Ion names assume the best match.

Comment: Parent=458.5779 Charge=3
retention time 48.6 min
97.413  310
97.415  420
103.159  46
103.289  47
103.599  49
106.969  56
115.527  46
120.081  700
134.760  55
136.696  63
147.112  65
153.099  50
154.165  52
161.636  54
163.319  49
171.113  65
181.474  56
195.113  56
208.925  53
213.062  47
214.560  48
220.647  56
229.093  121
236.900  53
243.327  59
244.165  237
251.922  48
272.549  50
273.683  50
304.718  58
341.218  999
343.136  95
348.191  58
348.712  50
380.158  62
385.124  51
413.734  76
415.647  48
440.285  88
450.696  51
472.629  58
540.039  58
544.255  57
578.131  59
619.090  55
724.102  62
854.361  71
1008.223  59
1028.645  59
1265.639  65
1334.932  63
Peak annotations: 120.08 is F immonium | 147.11 is y1 | 171.11 is y3++ | 195.11 is int. PP | 220.65 is y4++ | 229.09 is b2 | 244.17 is y2 | 341.22 is y3 | 343.14 is b3 | 348.19 is int. SFL | 440.29 is y4
What it could be: {"NNNPFSFLVPPK": "confident"}
Elemental formula: C65H96N16O17; Monoisotopic mass: 1372.7139 Da; Precursor error: -1.5 ppm; Bond coverage: 6 of 11; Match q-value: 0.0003; Taxon: Glycine max

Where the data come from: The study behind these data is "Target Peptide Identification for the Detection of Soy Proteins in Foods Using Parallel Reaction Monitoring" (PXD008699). The sample is from Glycine max. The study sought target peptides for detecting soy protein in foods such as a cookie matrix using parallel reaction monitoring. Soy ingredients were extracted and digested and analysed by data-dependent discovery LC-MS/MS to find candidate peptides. Soy ingredients extracted in 50 mM Tris-HCl pH 8.6 with 6 M urea, 20 mM DTT, 1% PVPP; in-solution trypsin digestion, C18 spin column cleanup; LC-MS/MS top 10 data-dependent acquisition on Q Exactive Plus Orbitrap. The peptides come from proteins digested with trypsin. Ions fragmented via HCD.